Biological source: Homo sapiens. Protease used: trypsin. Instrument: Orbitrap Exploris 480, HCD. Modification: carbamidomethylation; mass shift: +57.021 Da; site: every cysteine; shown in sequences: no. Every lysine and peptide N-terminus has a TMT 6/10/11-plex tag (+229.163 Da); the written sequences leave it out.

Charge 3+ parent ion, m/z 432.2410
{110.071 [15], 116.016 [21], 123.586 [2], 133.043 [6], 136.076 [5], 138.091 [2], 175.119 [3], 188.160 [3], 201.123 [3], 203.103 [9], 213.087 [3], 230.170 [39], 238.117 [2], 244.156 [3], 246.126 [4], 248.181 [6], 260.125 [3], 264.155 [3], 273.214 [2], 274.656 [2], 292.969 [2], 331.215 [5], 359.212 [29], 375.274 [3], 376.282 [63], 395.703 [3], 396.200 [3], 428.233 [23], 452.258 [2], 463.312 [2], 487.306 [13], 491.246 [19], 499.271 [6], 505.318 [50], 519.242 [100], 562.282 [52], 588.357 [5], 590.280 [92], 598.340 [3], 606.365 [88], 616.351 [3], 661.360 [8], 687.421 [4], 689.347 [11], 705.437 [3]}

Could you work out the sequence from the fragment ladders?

Charge 3+ and m/z 432.2410 put the neutral mass of the precursor at 1293.701 Da.

y series, reading in from the C-terminus, initial value water plus a proton (19.018):
y2 505.318: +486.300 = perhaps E + K(+229.16) (order unknown)
y3 606.365: +101.047 = T
y4 705.437: +99.072 = V
Interval from the last y ion to the full peptide (MH+): 589.27 = an unassigned stretch

b ions: N-terminus first, starting mass one proton (1.007):
b1 359.212: +358.205 = E with the terminal +229.16
b2 519.242: +160.030 = C(+57.02)
b3 590.280: +71.038 = A
b4 689.347: +99.067 = V
Step from the final b ion to the whole peptide (MH+ - H2O): 587.35 = an unassigned stretch

Partial sequence: ECAVT<gap 486.300>.

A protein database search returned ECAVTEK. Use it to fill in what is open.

EK[TMT6plex] accounts for the 486.300 gap (calc. 486.300).
Its calculated mass is 1293.700 Da, and the precursor gives 1293.701.

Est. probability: 99%
Marked peaks:
505.318	y2 +EK
606.365	y3 +T
705.437	y4 +V
359.212	b1 +E
519.242	b2 +C
590.280	b3 +A
689.347	b4 +V
487.306	y2-H2O
244.156	y2-H2O++
588.357	y3-H2O
687.421	y4-H2O
331.215	a1
491.246	a2
562.282	a3
201.123	int VT
133.043	C(cam) immonium
230.170	cleaved tag